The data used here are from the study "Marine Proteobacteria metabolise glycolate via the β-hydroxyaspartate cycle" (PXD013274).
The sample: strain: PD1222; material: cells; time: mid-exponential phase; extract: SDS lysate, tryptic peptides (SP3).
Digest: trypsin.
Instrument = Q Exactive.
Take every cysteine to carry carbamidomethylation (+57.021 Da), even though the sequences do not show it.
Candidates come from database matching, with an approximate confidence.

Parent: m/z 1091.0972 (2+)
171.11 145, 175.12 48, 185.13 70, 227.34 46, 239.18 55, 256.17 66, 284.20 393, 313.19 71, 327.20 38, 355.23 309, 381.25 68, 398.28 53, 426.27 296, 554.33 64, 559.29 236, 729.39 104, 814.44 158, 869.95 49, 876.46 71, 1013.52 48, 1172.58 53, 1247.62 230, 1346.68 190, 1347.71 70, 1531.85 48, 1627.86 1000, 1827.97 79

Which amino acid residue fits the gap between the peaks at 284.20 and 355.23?
That is a gap of 71.03, so it matches alanine (A) (residue mass 71.04).

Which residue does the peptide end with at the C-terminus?
Residue: arginine (R).

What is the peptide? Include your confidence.
AVLAAQPALVSFHFGLPSAER (99%)

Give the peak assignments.
* 171.11 = b2
* 175.12 = y1
* 185.13 = int. LA
* 256.17 = int. LAA
* 284.20 = b3
* 355.23 = b4
* 381.25 = int. PALV
* 398.28 = a5
* 426.27 = b5
* 554.33 = b6
* 559.29 = y5
* 729.39 = y7
* 814.44 = y15++
* 869.95 = y16-NH3++
* 876.46 = y8
* 1013.52 = y9
* 1247.62 = y11
* 1346.68 = y12
* 1627.86 = y15

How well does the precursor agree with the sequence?
The theoretical m/z is 1091.0944, which gives an error of +2.6 ppm.

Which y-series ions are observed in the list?
y1, y5, y7, y8, y9, y11, y12 and y15.